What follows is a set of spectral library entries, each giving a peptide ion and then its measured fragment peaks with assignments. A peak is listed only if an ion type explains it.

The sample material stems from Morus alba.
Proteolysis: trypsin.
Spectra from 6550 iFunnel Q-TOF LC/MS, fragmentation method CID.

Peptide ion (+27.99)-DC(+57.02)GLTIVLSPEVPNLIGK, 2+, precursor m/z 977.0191
- 70.065	1544 = Imm-P
- 84.080	1866 = Imm-K-NH3
- 86.094	1065 = Imm-L/I
- 129.103	2104 = y1-H2O
- 147.113	1566 = y1
- 204.133	6206 = y2
- 276.061	968 = a2
- 304.056	1224 = b2
- 314.204	1310 = internal TIV
- 317.221	730 = y3
- 361.078	2176 = b3
- 474.161	1212 = b4
- 557.204	3677 = b5-H2O
- 575.212	4560 = b5
- 641.395	4956 = y6
- 670.287	10000 = b6-H2O
- 688.292	2978 = b6
- 787.361	9570 = b7
- 869.502	898 = y8
- 900.444	2693 = b8
- 966.566	9462 = y9
- 987.484	2095 = b9
- 1053.594	6399 = y10
- 1166.678	2353 = y11
- 1265.736	1379 = y12
- 1479.874	965 = y14
Posterior probability: 0.90

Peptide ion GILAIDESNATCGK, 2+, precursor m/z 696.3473
- 86.096	10000 = Imm-L/I
- 171.111	2379 = b2
- 284.194	6851 = b3
- 307.138	985 = y3
- 327.237	2827 = a4
- 355.233	5537 = b4
- 408.182	610 = y4
- 440.321	1709 = a5
- 468.313	1438 = b5
- 519.237	1975 = y10++
- 554.746	508 = y11++
- 593.266	1211 = y6
- 611.284	2301 = y12++
- 659.313	791 = y13-NH3++
- 680.293	1630 = y7
- 687.346	1022 = precursor-H2O++
- 687.852	1365 = precursor-H2O++ isotope
- 799.414	572 = b8
- 809.335	2598 = y8
- 924.369	4453 = y9
- 1019.434	518 = y10-H2O
- 1037.458	2856 = y10
- 1108.484	1479 = y11
- 1109.484	1935 = y11 isotope
- 1221.582	1222 = y12
Posterior probability: 0.99

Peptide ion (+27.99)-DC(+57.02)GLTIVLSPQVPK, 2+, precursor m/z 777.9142
- 244.163	4428 = y2
- 304.060	1732 = b2
- 343.235	2200 = y3
- 361.076	4499 = b3
- 557.200	5273 = b5-H2O
- 568.339	2232 = y5
- 575.208	3071 = b5
- 655.382	6059 = y6
- 670.286	10000 = b6-H2O
- 688.309	7980 = b6
- 768.455	7533 = y7
- 787.367	4695 = b7
- 867.525	6147 = y8
- 900.439	2676 = b8
- 1063.633	2081 = y10-H2O
- 1081.661	2676 = y10
- 1311.658	3268 = b12
Posterior probability: 0.85